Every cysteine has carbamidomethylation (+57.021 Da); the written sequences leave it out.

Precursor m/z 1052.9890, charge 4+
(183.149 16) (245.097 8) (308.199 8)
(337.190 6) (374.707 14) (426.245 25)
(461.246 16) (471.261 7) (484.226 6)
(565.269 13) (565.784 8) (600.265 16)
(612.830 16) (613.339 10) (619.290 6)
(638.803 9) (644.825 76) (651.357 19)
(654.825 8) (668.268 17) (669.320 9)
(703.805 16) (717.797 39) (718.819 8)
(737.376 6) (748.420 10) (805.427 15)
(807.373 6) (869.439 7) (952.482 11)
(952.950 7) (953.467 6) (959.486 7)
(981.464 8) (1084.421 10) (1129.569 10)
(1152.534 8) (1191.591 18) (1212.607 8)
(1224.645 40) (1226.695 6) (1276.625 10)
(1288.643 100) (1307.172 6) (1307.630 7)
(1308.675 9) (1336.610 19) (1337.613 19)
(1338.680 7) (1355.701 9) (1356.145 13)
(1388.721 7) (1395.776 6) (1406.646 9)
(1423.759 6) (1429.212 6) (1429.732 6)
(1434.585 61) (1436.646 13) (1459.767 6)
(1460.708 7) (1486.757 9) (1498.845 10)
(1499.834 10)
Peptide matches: {"SHHTHPSY[Phospho]GPPGVPPLY[Phospho]GPPMLMMPPPPAAMGPPGAPPGR isolated at M+1": "55%"}
Observed mass: 4207.927 Da (M+1 peak)
Annotation:
b13	1434.585
b13²⁺	717.797
y4	426.245
y7	651.357
b12²⁺	668.268
b5	600.265
y9	805.427
y8²⁺	374.707
b9	1084.421
y8	748.420
int PPL	308.199

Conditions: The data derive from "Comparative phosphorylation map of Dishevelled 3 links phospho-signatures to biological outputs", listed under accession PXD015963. organism=Homo sapiens. Sample details: strain: HEK293T; material: cells, anti-FLAG immunoprecipitate (DVL3 gel band); genotype: FLAG-DVL3 overexpression; treatment: NEK2 co-expression; extract: unenriched digest. Protease for the digest: trypsin. Acquisition details: instrument LTQ Orbitrap Elite, fragmentation HCD.